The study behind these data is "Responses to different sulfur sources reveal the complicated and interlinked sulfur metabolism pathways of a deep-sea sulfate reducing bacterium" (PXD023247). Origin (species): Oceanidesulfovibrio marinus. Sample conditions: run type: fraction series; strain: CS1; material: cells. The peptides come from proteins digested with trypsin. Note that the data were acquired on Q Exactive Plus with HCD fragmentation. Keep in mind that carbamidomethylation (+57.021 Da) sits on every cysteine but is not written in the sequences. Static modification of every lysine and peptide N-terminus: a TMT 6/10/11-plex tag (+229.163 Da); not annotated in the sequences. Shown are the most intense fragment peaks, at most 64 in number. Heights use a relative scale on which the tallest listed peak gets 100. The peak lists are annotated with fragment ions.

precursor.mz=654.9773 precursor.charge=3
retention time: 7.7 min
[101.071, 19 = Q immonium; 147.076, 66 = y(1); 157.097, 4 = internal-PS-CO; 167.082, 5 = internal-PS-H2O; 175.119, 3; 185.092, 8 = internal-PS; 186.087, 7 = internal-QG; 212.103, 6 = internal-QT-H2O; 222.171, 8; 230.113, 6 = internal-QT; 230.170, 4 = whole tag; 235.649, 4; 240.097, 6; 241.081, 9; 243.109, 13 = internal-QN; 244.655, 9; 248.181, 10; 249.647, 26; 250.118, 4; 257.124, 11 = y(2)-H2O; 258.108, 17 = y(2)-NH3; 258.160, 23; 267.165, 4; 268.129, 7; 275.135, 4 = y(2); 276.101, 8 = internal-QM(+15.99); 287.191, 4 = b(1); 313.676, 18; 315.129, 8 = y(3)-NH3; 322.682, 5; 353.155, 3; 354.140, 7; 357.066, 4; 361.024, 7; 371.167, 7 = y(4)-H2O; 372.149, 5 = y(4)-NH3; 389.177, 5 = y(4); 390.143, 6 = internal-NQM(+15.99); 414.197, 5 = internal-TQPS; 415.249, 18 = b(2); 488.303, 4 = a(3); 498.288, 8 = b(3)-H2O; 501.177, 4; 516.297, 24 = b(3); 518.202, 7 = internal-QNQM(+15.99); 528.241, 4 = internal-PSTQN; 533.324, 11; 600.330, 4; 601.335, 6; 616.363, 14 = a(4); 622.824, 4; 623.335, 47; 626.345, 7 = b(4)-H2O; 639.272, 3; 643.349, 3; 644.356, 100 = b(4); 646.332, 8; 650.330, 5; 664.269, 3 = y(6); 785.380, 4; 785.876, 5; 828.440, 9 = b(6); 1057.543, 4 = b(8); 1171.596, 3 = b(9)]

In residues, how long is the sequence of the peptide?
Length: 16 residues.

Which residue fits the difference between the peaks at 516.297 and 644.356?
The interval measures 128.059 and matches glutamine (Q), residue mass 128.059.

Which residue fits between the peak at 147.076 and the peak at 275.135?
A difference of 128.059 is observed; it matches glutamine (Q), residue mass 128.059.

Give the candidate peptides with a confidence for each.
GQTQPSTQNQM(+15.99)QGGQQ (confidence 99%)

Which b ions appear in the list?
b1, b2, b3, b4, b6, b8 and b9.